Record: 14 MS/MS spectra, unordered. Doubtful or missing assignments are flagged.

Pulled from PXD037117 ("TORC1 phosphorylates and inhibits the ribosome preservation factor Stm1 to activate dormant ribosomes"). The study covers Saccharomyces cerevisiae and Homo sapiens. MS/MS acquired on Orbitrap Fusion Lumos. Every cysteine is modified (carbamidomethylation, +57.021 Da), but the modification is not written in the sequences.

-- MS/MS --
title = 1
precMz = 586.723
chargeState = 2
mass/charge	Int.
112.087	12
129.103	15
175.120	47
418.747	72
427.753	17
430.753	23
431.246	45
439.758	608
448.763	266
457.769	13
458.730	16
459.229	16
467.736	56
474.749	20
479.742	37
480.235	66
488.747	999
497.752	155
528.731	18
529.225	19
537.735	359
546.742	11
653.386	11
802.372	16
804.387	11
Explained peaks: none
Match: not identified

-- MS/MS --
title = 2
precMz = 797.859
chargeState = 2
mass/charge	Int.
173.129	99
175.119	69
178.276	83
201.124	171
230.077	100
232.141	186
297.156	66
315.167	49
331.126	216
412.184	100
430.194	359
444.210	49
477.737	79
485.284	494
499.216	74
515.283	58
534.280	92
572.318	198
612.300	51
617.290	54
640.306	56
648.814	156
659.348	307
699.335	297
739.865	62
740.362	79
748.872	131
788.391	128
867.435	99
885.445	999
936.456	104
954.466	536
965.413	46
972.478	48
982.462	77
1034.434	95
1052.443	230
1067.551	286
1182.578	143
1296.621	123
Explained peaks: 175.119 -> y1, 232.141 -> y2, 485.284 -> y5, 572.318 -> y6, 659.348 -> y7, 788.391 -> y8, 885.445 -> y9, 1052.443 -> y10, 201.124 -> b2, 315.167 -> b3, 430.194 -> b4, 867.435 -> y9-H2O, 954.466 -> y10-H3PO4, 1034.434 -> y10-H2O, 477.737 -> y10-H3PO4++, 1067.551 -> y11-H3PO4, 534.280 -> y11-H3PO4++, 1182.578 -> y12-H3PO4, 1296.621 -> y13-H3PO4, 648.814 -> y13-H3PO4++, 699.335 -> y14-H3PO4++, 297.156 -> b3-H2O, 412.184 -> b4-H2O, 612.300 -> b6-H3PO4, 173.129 -> a2, 748.872 -> precursor-H3PO4++, 230.077 -> internal ND, 331.126 -> internal TND, 444.210 -> internal TNDI
Match: VTNDIS[+79.9663]PESSPGVGR
Certainty: 99%
Modifications: phosphorylation on S6

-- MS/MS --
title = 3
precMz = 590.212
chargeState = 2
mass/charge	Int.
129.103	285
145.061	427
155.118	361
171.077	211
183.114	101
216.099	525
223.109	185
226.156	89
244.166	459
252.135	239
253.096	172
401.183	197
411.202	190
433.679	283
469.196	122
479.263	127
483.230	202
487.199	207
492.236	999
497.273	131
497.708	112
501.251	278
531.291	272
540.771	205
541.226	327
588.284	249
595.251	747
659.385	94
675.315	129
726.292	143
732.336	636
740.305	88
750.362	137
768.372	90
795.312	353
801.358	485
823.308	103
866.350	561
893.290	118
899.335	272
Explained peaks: 244.166 -> y2, 595.251 -> y5, 726.292 -> y6, 893.290 -> y7, 145.061 -> b2, 216.099 -> b3, 129.103 -> y1-H2O, 226.156 -> y2-H2O, 497.273 -> y5-H3PO4, 795.312 -> y7-H3PO4, 866.350 -> y8-H3PO4, 433.679 -> y8-H3PO4++, 469.196 -> y9-H3PO4++, 497.708 -> y10-H3PO4++, 487.199 -> b6-H3PO4, 541.226 -> precursor-H3PO4++
Match: SGAAS[+79.9663]MPSS[+79.9663]PK
Certainty: 90%
Alternative assignments: SGAAS[+79.9663]MPS[+79.9663]SPK (confidence 5%)
Modifications: phosphorylation on S5 and phosphorylation on S9

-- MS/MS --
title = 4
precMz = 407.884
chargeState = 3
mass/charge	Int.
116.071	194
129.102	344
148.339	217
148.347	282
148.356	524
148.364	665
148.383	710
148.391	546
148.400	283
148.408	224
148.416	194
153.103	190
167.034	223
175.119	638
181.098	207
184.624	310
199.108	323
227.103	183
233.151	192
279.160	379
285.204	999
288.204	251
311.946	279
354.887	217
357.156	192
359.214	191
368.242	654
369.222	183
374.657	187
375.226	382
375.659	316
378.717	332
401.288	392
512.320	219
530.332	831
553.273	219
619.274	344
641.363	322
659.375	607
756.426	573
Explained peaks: 175.119 -> y1, 288.204 -> y2, 401.288 -> y3, 530.332 -> y4, 659.375 -> y5, 756.426 -> y6, 378.717 -> y6++, 285.204 -> b2, 512.320 -> y4-H2O, 641.363 -> y5-H2O, 368.242 -> b3-H3PO4, 184.624 -> b3-H3PO4++, 233.151 -> b4-H3PO4++, 375.226 -> precursor-H3PO4+++, 199.108 -> internal PE-CO, 227.103 -> internal PE
Match: RKT[+79.9663]PEELLR
Certainty: 99%
Modifications: phosphorylation on T3

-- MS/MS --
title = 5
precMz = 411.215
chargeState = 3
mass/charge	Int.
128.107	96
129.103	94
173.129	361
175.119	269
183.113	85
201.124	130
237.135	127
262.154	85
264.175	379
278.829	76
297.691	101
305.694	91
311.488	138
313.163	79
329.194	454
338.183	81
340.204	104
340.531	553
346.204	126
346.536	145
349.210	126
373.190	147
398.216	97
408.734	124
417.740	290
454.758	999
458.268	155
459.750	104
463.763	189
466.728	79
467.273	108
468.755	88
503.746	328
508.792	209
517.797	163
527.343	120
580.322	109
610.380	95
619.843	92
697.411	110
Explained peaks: 175.119 -> y1, 527.343 -> y4, 264.175 -> y4++, 466.728 -> y7++, 311.488 -> y7+++, 201.124 -> b2, 610.380 -> y5-H3PO4, 305.694 -> y5-H3PO4++, 697.411 -> y6-H3PO4, 349.210 -> y6-H3PO4++, 417.740 -> y7-H3PO4++, 467.273 -> y8-H3PO4++, 517.797 -> y9-H3PO4++, 183.113 -> b2-H2O, 173.129 -> a2, 338.183 -> internal TVH
Match: VTVHST[+79.9663]PVRR
Certainty: 90%
Alternative assignments: VTVHS[+79.9663]TPVRR (confidence 10%)
Modifications: phosphorylation on T6

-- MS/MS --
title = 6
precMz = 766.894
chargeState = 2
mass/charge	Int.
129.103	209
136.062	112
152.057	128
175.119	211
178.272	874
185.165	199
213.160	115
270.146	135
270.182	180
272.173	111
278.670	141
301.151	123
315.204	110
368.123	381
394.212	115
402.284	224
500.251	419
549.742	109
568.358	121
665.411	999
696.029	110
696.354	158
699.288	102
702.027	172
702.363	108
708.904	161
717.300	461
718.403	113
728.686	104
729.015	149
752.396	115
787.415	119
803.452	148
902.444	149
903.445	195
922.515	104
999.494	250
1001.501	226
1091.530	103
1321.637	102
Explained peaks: 175.119 -> y1, 568.358 -> y5, 665.411 -> y6, 1091.530 -> y10, 213.160 -> b2, 270.182 -> b3, 922.515 -> y9-H3PO4, 185.165 -> a2, 301.151 -> internal GATA
Match: LVGATATSS[+79.9663]PPPKAR
Certainty: 70%
Alternative assignments: LVGATATS[+79.9663]SPPPKAR (confidence 20%); LVGATAT[+79.9663]SSPPPKAR (confidence 10%)

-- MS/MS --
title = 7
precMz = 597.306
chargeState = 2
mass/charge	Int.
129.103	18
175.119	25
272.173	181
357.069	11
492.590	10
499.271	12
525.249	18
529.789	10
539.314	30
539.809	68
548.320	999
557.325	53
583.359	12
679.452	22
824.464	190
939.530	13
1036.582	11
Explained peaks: none
Match: unknown

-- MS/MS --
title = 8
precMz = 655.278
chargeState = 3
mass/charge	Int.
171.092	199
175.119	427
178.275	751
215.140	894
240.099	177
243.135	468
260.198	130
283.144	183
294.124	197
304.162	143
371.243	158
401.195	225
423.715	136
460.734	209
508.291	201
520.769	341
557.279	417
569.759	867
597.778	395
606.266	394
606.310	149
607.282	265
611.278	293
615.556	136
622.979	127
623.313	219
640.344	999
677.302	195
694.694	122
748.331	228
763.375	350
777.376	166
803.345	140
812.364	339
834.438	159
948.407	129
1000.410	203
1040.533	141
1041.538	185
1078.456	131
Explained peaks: none
Match: unassigned

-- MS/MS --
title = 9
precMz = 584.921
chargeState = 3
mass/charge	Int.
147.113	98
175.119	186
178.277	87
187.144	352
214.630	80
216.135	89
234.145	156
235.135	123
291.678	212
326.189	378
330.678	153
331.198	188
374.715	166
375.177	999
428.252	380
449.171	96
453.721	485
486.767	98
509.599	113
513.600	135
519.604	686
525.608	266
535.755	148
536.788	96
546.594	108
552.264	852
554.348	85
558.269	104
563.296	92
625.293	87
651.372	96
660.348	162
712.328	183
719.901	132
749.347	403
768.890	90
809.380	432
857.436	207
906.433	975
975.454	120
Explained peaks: 175.119 -> y1, 625.293 -> y5, 712.328 -> y6, 809.380 -> y7, 906.433 -> y8, 453.721 -> y8++, 975.454 -> y9-H3PO4, 235.135 -> b4-H3PO4++, 291.678 -> b5-H3PO4++, 749.347 -> b6-H3PO4, 375.177 -> b6-H3PO4++, 552.264 -> precursor-H3PO4+++
Match: RRSS[+79.9663]LS[+79.9663]PPSSAYER
Certainty: 60%
Alternative assignments: RRS[+79.9663]SLS[+79.9663]PPSSAYER (confidence 40%)

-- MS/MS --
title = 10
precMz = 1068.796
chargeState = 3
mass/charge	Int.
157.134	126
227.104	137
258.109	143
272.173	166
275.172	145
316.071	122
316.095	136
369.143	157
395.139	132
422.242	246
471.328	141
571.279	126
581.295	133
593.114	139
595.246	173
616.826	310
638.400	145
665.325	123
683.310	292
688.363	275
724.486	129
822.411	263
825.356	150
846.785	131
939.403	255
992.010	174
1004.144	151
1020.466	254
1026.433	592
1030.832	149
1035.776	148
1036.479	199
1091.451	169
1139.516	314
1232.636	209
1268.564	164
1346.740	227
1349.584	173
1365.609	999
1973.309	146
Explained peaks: none
Match: no confident match

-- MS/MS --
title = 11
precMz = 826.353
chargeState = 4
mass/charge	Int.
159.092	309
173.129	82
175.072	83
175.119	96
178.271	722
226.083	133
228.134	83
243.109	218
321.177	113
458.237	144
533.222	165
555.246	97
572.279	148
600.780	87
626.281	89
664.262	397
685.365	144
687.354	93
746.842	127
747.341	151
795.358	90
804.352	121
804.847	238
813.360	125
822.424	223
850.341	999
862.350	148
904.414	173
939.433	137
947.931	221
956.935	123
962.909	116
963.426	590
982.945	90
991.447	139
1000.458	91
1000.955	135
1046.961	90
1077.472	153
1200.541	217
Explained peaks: 321.177 -> y3, 458.237 -> y4, 572.279 -> y5, 685.365 -> y6, 822.424 -> y7, 862.350 -> y15++, 533.222 -> b5, 664.262 -> b6, 850.341 -> b7, 963.426 -> b8, 1077.472 -> b9, 813.360 -> y15-H3PO4++, 956.935 -> y18-H3PO4++, 1000.458 -> y19-H3PO4++, 175.072 -> internal SS, 228.134 -> internal IN, 243.109 -> internal NQ, 159.092 -> W immonium, 1000.955 -> y19-H3PO4++ 13C
Match: KSDSDMWINQSSSLDSSTS[+79.9663]SQEHLNHSSK
Certainty: 20%
Alternative assignments: KSDSDMWINQSSSLDSSTSS[+79.9663]QEHLNHSSK (confidence 20%); KSDSDMWINQSSSLDSS[+79.9663]TSSQEHLNHSSK (confidence 20%); KSDSDMWINQSSSLDS[+79.9663]STSSQEHLNHSSK (confidence 20%)

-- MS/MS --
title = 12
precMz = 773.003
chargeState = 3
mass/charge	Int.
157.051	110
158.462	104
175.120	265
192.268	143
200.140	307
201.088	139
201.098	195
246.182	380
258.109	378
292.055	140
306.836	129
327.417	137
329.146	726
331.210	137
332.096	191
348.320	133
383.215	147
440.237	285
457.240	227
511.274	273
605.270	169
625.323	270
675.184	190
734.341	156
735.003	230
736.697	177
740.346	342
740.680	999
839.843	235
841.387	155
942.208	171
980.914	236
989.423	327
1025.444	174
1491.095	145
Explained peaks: none
Match: not identified

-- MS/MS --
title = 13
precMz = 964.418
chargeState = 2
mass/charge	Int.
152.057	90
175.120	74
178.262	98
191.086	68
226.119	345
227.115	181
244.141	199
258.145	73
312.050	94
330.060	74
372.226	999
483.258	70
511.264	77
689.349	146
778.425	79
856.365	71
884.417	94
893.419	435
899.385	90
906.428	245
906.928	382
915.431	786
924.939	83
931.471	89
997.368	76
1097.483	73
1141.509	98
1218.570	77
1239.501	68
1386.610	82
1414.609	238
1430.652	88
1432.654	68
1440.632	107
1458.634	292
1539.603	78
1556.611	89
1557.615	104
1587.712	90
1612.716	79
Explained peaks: none
Match: unidentified

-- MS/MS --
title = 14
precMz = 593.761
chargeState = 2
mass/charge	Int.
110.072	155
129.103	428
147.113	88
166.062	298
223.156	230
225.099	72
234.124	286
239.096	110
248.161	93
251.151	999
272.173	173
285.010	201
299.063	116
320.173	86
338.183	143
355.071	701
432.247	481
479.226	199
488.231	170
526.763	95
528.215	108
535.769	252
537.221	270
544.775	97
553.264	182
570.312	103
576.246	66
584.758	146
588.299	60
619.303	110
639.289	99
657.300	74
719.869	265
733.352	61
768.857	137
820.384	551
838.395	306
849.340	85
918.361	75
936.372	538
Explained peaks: 147.113 -> y1, 248.161 -> y2, 432.247 -> y4, 849.340 -> y7, 936.372 -> y8, 537.221 -> y9++, 251.151 -> b2, 338.183 -> b3, 129.103 -> y1-H2O, 838.395 -> y8-H3PO4, 918.361 -> y8-H2O, 488.231 -> y9-H3PO4++, 528.215 -> y9-H2O++, 320.173 -> b3-H2O, 657.300 -> b6-H3PO4, 223.156 -> a2, 544.775 -> precursor-H3PO4++, 584.758 -> precursor-H2O++, 225.099 -> internal HS, 110.072 -> H immonium
Match: LHSYSS[+79.9663]PSTK
Certainty: 55%
Alternative assignments: LHSYS[+79.9663]SPSTK (confidence 40%)